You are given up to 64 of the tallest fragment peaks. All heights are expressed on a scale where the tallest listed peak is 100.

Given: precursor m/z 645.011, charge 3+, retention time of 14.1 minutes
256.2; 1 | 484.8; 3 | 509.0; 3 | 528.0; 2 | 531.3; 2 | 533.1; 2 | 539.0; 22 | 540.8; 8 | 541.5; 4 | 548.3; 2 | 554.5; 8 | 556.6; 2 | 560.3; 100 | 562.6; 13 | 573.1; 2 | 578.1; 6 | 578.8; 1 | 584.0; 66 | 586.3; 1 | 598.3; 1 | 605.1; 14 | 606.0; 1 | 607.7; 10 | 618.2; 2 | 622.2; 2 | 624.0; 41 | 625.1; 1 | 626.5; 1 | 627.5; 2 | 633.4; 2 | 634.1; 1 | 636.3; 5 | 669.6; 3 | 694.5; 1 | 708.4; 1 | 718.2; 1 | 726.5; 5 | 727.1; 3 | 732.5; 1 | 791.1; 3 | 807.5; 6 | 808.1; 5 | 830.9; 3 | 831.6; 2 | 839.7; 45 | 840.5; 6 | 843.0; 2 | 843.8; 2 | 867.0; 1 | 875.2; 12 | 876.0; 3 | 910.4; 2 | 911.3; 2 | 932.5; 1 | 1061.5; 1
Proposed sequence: LAAPENEKPAPVRTHM[Oxidation]R 0.95
Formula: C82H137N27O25S | Calculated mass: 1932.0000 Da | Explained intensity: 60% | Bonds covered: 9 of 16 | Protein's organism: Saccharomyces cerevisiae | Measured neutral mass: 1932.011 Da | Order not fixed by the main ion series: P9-R13, T14-R17
Peak assignments: y4+ = 560.3; y9++ = 540.8; y10++ = 605.1; y11++ = 669.6; y12++ = 726.5; y12+++ = 484.8; y13++ = 791.1; y14++ = 839.7; y15++ = 875.2; y15+++ = 584.0; y16+++ = 607.7

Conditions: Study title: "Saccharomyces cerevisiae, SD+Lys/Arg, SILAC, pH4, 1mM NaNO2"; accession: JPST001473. The material is from Saccharomyces cerevisiae. Conditions of this sample: material: whole cells; medium: SD medium pH 4.0 with arginine and lysine; time: 1 h; extract: SDS-PAGE gel slice, trypsin digest; silac mix: light untreated control and heavy 1 mM NaNO2. Digested with trypsin. Fragmentation was carried out by CID, with LTQ Orbitrap as the instrument. Low-resolution MS/MS; allow 0.5 m/z on fragment masses.